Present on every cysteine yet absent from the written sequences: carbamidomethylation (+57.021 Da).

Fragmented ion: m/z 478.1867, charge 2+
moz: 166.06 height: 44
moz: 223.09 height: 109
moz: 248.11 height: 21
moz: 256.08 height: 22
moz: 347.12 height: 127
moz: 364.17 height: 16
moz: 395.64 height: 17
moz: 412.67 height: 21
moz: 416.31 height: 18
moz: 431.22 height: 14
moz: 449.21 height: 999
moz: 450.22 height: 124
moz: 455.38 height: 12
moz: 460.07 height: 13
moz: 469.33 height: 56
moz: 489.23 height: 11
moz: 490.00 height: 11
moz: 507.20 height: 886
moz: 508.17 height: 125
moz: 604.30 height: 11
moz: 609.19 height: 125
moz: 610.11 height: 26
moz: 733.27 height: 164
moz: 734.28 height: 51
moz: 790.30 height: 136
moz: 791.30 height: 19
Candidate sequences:
1. SCVCPEGF - 99%
Modified residues: only the fixed ones
Matched intensity: 96%
Cleavages seen: 6 of 7
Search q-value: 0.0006
Species: Homo sapiens
Assignments: 166.06 is y(1) +F, 223.09 is y(2) +G, 449.21 is y(4) +PE, 609.19 is y(5) +C, 248.11 is b(2) +SC, 347.12 is b(3) +V, 507.20 is b(4) +C, 604.30 is b(5) +P, 733.27 is b(6) +E, 790.30 is b(7) +G, 431.22 is y(4)-H2O, 469.33 is parent-H2O(2+), 450.22 is y(4) M+1, 508.17 is b(4) M+1, 610.11 is y(5) M+1, 734.28 is b(6) M+1, 791.30 is b(7) M+1

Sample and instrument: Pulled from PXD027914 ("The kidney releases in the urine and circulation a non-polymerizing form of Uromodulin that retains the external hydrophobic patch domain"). Species: Homo sapiens. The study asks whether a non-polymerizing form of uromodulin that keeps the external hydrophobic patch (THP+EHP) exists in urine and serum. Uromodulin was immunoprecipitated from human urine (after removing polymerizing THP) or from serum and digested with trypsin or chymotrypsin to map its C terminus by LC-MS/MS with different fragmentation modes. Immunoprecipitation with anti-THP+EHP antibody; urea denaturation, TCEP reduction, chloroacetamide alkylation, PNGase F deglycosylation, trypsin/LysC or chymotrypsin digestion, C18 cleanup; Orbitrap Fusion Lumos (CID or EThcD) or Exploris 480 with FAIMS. Experimental condition: method: Orbitrap Fusion Lumos, chymotrypsin digest, CID. For digestion, chymotrypsin was used. The method of fragmentation was CID. Expect fragment mass errors of up to 0.5 m/z.